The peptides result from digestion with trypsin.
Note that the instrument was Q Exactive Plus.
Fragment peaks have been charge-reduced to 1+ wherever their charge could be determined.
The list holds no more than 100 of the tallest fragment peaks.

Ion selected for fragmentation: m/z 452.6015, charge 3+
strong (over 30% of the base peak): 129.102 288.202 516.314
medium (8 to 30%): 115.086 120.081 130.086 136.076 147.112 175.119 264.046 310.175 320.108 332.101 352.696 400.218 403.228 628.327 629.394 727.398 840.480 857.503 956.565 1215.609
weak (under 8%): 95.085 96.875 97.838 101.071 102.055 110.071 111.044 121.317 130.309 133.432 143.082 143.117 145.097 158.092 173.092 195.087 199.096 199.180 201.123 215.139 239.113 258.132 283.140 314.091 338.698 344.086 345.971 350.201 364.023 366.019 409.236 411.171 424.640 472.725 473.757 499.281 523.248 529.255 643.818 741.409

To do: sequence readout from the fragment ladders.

Converting the precursor at m/z 452.6015 (3+) to neutral mass gives 1354.783 Da.

y series, read from the C-terminus, beginning at water plus a proton (19.018):
y1 175.119: +156.101 = R
y2 288.202: +113.083 = L/I
y3 403.228: +115.026 = D
y4 516.314: +113.086 = L/I
y5 629.394: +113.080 = L/I
y7 857.503: +228.109 = a gap, perhaps D + L/I, or E + V, or M + P
y8 956.565: +99.062 = V
Last y -> MH+ (whole peptide): 399.22 = a gap (residues unknown)

b series (read from the N-terminus; start 1.007, a proton):
b 400.218: +399.211 = a gap (residues unknown)
b 499.281: +99.063 = V
b 628.327: +129.046 = E
b 727.398: +99.071 = V
b 840.480: +113.082 = L/I

Combined: <399.211>VEVLLDLR. These steps give only the mass of each gap. L is written for L/I.

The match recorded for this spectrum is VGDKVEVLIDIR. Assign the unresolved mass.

VGDK accounts for the 399.211 gap (calc. 399.212).
The whole peptide comes to 1354.782 Da, against 1354.783 measured.

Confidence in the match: 99%
Labelled peaks: 102.055 [immonium E]; 129.102 [a2+]; 158.092 [y1-NH3+]; 175.119 [y1+]; 288.202 [y2+]; 400.218 [b4+]; 403.228 [y3+]; 499.281 [b5+]; 516.314 [y4+]; 628.327 [b6+]; 629.394 [y5+]; 727.398 [b7+]; 840.480 [b8+]; 857.503 [y7+]; 956.565 [y8+]